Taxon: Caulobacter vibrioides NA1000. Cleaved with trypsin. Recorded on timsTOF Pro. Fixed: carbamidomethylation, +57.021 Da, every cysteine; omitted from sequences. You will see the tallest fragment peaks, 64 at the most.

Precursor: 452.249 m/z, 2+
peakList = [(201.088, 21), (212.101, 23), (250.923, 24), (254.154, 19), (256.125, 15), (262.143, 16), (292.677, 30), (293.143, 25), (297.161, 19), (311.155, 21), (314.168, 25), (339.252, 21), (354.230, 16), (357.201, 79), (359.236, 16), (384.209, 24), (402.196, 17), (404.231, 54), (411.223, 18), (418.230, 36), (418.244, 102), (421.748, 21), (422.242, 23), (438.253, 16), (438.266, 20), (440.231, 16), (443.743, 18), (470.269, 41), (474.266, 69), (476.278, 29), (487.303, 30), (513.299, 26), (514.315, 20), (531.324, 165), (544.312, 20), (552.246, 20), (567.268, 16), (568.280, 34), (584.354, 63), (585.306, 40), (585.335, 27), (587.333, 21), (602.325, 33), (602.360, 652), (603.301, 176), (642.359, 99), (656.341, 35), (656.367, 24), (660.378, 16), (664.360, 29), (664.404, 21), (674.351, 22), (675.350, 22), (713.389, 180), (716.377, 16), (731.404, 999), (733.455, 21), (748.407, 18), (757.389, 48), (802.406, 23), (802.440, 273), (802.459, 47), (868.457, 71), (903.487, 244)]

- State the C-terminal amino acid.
  K = lysine.

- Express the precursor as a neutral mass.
  The value is 902.483 Da, the product of (m/z − 1.00728) and 2.

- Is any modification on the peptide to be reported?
  None to report.

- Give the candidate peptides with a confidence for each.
  TAEALRDK
Est. probability: 99%

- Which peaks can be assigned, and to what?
  201.09 → internal AE
262.14 → y2
292.68 → y5-H2O²⁺
357.20 → y6-H2O²⁺
418.24 → y3
443.74 → precursor-NH3²⁺
470.27 → internal EALR
531.32 → y4
584.35 → y5-H2O
585.34 → y5-NH3
602.36 → y5
642.36 → b6
713.39 → y6-H2O
731.40 → y6
757.39 → b7
802.44 → y7
903.49 → precursor

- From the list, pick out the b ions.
  b6 and b7.

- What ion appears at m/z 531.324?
  The peak at m/z 531.324 is assigned to y4, which represents the last 4 residues (LRDK), charge 1+.